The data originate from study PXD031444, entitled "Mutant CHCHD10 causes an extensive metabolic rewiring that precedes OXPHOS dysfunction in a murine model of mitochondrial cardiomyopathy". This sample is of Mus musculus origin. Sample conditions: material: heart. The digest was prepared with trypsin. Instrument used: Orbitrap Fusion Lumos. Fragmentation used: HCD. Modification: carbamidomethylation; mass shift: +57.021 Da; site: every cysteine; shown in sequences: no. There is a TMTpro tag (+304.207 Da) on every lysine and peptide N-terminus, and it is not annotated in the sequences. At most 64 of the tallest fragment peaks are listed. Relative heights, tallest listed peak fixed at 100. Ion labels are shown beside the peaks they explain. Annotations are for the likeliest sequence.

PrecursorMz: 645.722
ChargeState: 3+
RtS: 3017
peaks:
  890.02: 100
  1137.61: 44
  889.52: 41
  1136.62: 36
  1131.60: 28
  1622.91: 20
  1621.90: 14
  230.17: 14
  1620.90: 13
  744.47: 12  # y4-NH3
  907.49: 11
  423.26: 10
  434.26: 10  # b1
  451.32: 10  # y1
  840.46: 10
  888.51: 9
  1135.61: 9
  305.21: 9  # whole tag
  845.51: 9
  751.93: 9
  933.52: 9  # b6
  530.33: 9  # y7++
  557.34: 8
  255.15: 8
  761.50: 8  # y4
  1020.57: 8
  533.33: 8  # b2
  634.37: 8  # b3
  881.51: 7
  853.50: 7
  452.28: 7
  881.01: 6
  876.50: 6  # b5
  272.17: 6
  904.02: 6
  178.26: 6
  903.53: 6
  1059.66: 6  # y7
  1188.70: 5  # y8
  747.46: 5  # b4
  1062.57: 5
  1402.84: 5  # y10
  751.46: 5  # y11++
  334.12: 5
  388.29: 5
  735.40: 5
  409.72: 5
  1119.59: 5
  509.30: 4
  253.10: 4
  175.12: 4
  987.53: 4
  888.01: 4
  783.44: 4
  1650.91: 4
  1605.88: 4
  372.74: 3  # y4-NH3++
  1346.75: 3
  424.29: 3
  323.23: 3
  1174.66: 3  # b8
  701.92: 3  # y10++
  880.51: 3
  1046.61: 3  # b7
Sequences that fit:
#1 EVTIEGLQPGRK [0.99]
Modified residues: only the fixed ones
Calculated mass: 1934.1446 Da
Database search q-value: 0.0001
Residues the ladder does not order: P9-R11
Probably co-isolated: FGPETAIPR (2+, m/z 646.37): 175.12: y1; 272.17: y2; 509.30: b2; 557.34: y5; 735.40: b4; 783.44: y7; 840.46: y8; 907.49: b6; 1020.57: b7